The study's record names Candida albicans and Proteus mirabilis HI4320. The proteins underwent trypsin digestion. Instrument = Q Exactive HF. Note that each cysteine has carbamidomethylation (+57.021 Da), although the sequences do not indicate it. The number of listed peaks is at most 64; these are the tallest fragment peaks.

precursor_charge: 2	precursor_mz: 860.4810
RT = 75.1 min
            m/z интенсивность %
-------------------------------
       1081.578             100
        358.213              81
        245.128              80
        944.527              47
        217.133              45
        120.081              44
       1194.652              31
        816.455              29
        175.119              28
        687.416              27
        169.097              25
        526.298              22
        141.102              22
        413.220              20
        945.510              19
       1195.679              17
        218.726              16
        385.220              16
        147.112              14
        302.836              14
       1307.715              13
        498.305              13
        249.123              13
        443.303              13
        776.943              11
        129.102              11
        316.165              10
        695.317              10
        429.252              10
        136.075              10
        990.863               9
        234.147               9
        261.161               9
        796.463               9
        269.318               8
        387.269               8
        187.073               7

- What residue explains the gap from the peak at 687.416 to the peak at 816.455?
  The peaks are 129.039 apart, matching glutamate (E) with residue mass 129.043.

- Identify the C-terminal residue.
  Arginine [R].

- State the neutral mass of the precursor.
  Result 1718.947 Da; calc: (m/z − 1.00728) × 2.

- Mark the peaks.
  175.119 (y1); 387.269 (y3); 687.416 (y6); 816.455 (y7); 944.527 (y8); 1081.578 (y9); 1194.652 (y10); 169.097 (b2); 413.220 (b4); 526.298 (b5); 141.102 (a2); 385.220 (a4); 498.305 (a5); 217.133 (internal-PF-CO); 245.128 (internal-PF); 261.161 (internal-FL); 316.165 (internal-APF); 358.213 (internal-PFL); 429.252 (internal-APFL); 120.081 (imm(F))

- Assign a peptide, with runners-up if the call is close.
  - PAPFLIHQESNVIVR (prob. 99%)